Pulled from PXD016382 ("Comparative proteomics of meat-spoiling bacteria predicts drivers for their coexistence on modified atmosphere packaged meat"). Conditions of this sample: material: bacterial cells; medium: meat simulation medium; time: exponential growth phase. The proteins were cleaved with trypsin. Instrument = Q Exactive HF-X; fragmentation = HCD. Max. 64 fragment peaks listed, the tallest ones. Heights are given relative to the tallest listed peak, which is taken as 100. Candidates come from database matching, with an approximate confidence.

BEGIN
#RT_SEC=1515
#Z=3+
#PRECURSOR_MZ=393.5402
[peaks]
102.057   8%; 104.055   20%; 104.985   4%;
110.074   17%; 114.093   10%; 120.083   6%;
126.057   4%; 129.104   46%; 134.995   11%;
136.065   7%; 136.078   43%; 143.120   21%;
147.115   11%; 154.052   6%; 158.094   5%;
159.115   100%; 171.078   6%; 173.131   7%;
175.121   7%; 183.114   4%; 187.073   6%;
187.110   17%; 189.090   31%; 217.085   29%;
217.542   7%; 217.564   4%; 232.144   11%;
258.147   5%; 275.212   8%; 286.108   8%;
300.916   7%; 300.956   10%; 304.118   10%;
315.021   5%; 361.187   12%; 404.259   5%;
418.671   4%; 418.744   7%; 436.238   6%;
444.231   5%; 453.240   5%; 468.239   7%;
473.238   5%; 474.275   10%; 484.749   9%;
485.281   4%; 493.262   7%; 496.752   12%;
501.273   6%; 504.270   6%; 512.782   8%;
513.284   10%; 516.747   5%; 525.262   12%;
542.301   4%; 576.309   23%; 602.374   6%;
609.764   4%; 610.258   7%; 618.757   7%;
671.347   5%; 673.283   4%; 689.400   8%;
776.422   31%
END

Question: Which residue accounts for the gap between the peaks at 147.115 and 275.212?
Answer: Observed 128.097, residue mass 128.095, matched to lysine (K).

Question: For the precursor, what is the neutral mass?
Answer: Neutral mass: 1177.599 Da; formula: (m/z − 1.00728) × 3.

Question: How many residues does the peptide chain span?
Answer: It has 11 residues.

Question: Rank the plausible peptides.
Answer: SVSESLGDEKK (very strong)

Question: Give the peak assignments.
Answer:
| m/z | ion |
|---|---|
| 159.115 | a2 |
| 129.104 | y1-H2O |
| 776.422 | y7 |
| 576.309 | y5 |
| 187.110 | b2 |
| 496.752 | y9 2+ |
| 147.115 | y1 |
| 304.118 | int SES |
| 286.108 | int SES-H2O |
| 275.212 | y2 |
| 689.400 | y6 |
| 102.057 | immonium E |
| 501.273 | y4-H2O |
| 453.240 | y8 2+ |
| 258.147 | int SLG |
| 404.259 | y3 |
| 444.231 | y8-H2O 2+ |
| 516.747 | b10 2+ |

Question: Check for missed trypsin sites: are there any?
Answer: 1; cleavage was missed after K10.